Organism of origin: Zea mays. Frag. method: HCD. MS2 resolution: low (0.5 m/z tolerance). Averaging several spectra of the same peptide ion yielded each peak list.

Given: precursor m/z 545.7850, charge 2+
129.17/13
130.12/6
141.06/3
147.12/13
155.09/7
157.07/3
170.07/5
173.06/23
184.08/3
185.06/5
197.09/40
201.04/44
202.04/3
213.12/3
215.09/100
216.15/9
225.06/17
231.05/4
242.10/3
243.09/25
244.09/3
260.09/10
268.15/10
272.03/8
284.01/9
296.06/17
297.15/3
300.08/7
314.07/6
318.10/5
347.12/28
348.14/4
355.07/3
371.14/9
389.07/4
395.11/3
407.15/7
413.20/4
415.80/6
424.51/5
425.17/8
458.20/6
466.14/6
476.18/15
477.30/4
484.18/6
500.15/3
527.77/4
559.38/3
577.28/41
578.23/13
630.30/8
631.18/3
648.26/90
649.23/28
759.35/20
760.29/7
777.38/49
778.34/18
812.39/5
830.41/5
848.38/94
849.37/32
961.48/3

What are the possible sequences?
ELAEATESLK (0.99)

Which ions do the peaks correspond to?
a2+ (215.09), y8+ (848.38), y6+ (648.26), y7+ (777.38), y5+ (577.28), y8+ isotope (849.37), y3+ (347.12), y6+ isotope (649.23), b2+ (243.09), y7-H2O+ (759.35), y7+ isotope (778.34), b3-H2O+ (296.06), b2-H2O+ (225.06), y4+ (476.18), y1+ (147.12), y5+ isotope (578.23), y2+ (260.09), b4-H2O+ (425.17), y6-H2O+ (630.30), b3+ (314.07), y4-H2O+ (458.20), y8-H2O+ (830.41), y4+ isotope (477.30), y9+ (961.48), y2-H2O+ (242.10)

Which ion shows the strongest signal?
The ion observed at m/z 215.09 is a2+. It represents the first 2 residues (EL), charge 1+, minus CO.

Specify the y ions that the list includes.
y1, y2, y3, y4, y5, y6, y7, y8 and y9.